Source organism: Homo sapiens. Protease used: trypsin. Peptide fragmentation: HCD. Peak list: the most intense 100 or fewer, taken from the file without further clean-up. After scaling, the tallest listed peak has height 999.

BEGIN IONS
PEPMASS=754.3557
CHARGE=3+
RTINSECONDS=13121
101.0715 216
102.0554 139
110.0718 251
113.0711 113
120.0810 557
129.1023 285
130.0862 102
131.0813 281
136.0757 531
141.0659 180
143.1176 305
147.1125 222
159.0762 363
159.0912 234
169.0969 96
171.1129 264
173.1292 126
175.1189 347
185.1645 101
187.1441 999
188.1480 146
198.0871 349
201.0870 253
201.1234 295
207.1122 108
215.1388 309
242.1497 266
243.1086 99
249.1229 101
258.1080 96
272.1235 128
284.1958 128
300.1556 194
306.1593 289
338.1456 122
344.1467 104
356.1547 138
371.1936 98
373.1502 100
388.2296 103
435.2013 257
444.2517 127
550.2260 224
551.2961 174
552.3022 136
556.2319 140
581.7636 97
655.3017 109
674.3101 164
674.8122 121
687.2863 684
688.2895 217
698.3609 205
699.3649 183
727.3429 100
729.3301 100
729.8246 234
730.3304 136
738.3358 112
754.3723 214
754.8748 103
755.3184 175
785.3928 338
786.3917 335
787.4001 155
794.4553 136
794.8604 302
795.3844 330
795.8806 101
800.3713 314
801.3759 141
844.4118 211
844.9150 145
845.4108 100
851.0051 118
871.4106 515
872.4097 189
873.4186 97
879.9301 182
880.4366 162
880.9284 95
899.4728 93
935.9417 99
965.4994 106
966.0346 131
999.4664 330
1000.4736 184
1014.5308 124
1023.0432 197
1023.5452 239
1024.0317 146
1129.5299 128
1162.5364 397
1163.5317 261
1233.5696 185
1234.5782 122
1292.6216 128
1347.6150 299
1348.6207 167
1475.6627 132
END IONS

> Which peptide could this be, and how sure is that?
GTGSAEAVLQNAYQAIHN(deam)EMR (99%)

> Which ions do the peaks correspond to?
101.0715 = Imm-Q, 102.0554 = Imm-E, 110.0718 = Imm-H, 131.0813 = a2, 136.0757 = Imm-Y, 141.0659 = b2-H2O, 143.1176 = internal AV-CO, 159.0762 = b2, 171.1129 = internal AV, 175.1189 = y1, 198.0871 = b3-H2O, 201.0870 = internal AE, 242.1497 = internal LQ, 243.1086 = internal QN, 272.1235 = internal AEA, 284.1958 = internal AVL, 300.1556 = internal EAV, 306.1593 = y2, 344.1467 = y5^2, 356.1547 = b5-H2O, 371.1936 = internal AEAV, 435.2013 = y3, 550.2260 = y4, 556.2319 = b7-H2O, 581.7636 = y9^2, 655.3017 = b8-H2O, 674.3101 = y11^2, 674.8122 = y11^2 iso1, 687.2863 = y5, 688.2895 = y5 iso1, 729.3301 = y12-H2O^2, 729.8246 = y12-NH3^2, 730.3304 = y12-NH3^2 iso1, 738.3358 = y12^2, 800.3713 = y6, 801.3759 = y6 iso1, 844.4118 = y14^2, 844.9150 = y14^2 iso1, 845.4108 = y14^2 iso2, 871.4106 = y7, 872.4097 = y7 iso1, 873.4186 = y7 iso2, 879.9301 = y15^2, 880.4366 = y15^2 iso1, 935.9417 = y16-NH3^2, 999.4664 = y8, 1000.4736 = y8 iso1, 1162.5364 = y9, 1163.5317 = y9 iso1, 1233.5696 = y10, 1234.5782 = y10 iso1, 1347.6150 = y11, 1348.6207 = y11 iso1, 1475.6627 = y12

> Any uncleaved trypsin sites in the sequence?
Missed cleavages: none.

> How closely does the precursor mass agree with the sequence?
The calculated m/z equals 754.3587; accordingly, the error equals -4.0 ppm.

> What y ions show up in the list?
y1, y2, y3, y4, y5, y6, y7, y8, y9, y10, y11, y12, y14 and y15.

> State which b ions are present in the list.
b2.